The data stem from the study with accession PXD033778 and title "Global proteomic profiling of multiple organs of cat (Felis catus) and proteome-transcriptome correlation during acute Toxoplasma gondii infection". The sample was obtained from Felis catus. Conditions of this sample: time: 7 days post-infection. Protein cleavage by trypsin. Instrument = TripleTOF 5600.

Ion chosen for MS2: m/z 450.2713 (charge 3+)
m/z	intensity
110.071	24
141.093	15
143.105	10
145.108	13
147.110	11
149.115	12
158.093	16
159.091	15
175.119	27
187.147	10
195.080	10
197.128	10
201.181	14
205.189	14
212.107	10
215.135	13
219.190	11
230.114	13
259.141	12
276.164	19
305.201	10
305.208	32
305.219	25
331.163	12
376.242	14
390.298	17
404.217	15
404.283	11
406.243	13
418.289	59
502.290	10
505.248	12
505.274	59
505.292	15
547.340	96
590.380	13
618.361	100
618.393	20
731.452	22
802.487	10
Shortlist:
  (itraq8)-LEALITQTR: 0.99
Elemental formula: C52[13C]7H105N16[15N]O18; Monoisotopic mass: 1347.8029 Da; Precursor mass error: -8.0 ppm; Share of listed intensity explained: 56%; Source protein: Signal recognition particle subunit SRP68 (SRP68, A0ABI7XYM5); Residues: 447-455; Protein's organism: Felis catus
Fragment ions:
m/z 158.093: y1-NH3
m/z 175.119: y1
m/z 230.114: internal TQ
m/z 259.141: y2-NH3
m/z 276.164: y2
m/z 331.163: internal TQT
m/z 390.298: a1
m/z 418.289: b1
m/z 505.274: y4
m/z 547.340: b2
m/z 590.380: a3
m/z 618.361: y5
m/z 731.452: b4
m/z 802.487: y7